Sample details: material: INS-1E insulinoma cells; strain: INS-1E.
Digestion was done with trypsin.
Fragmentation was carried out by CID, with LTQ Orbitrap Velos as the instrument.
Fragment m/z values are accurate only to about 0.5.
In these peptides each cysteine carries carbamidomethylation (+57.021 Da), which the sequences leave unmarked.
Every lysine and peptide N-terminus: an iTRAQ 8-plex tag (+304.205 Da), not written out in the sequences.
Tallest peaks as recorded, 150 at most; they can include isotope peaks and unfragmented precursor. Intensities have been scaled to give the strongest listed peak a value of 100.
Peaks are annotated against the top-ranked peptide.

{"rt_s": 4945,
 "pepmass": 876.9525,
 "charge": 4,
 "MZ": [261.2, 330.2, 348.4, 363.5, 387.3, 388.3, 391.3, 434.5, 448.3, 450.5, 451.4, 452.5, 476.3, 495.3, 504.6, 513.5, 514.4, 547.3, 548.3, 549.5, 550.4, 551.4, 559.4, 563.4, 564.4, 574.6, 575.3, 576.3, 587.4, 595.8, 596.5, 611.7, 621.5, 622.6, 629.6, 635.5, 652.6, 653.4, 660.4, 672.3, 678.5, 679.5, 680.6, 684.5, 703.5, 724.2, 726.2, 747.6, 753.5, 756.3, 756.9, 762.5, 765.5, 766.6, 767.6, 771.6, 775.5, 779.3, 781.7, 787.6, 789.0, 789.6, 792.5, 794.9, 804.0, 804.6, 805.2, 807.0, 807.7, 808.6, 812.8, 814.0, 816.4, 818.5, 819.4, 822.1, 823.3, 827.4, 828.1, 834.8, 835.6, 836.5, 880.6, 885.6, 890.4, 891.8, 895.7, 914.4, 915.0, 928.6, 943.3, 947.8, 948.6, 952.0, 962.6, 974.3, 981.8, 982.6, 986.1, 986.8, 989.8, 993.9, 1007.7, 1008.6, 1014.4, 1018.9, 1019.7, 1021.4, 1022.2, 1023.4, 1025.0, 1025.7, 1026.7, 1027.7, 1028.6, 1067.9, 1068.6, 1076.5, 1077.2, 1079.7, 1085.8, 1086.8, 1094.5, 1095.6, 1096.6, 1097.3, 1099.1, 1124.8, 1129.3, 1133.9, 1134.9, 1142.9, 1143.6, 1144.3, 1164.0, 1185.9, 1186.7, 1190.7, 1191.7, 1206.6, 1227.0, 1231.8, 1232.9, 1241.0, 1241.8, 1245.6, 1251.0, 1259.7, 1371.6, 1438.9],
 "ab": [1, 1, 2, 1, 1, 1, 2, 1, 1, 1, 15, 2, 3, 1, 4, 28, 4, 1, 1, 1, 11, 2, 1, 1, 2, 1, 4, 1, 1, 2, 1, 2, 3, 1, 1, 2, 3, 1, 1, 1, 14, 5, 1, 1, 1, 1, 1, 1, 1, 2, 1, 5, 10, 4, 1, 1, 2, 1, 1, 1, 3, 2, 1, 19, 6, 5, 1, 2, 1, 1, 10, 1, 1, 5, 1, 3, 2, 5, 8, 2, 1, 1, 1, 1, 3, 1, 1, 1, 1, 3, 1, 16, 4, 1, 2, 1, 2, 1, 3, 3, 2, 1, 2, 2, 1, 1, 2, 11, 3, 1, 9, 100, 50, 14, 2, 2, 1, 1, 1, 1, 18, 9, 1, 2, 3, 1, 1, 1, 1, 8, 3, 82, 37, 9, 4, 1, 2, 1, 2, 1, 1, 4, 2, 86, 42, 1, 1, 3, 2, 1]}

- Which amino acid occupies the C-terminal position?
  It is lysine (K).

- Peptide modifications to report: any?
  No modifications to list.

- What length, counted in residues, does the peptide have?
  Residues: 25.

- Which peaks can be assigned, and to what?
  y1 +K at 451.4; y2 +V at 550.4; y3 +A at 621.5; y4 +G at 678.5; y5 +S at 765.5; y6 +Y at 928.6; y7 +P at 1025.7; y7 2+ at 513.5; y24 3+ at 1025.0; b10 2+ at 804.0; b13 2+ +DGD at 947.8; b14 2+ +F at 1021.4; b15 2+ +E at 1085.8; b16 2+ +N at 1142.9; b18 2+ +PV at 1241.0; y7-H2O at 1007.7; y7-NH3 at 1008.6; b16-H2O 2+ or b16-NH3 2+ at 1133.9; y1 13C at 452.5; y2 13C at 551.4; y3 13C at 622.6; y4 13C at 679.5; y5 13C at 766.6; y7 13C at 1026.7

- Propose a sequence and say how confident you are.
  ESYPVFYLFRDGDFENPVPYSGAVK
Estimated confidence: 0.99
Other candidates: none found

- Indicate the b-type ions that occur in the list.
  b10, b13, b14, b15, b16 and b18.

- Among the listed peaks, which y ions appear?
  y1, y2, y3, y4, y5, y6, y7 and y24.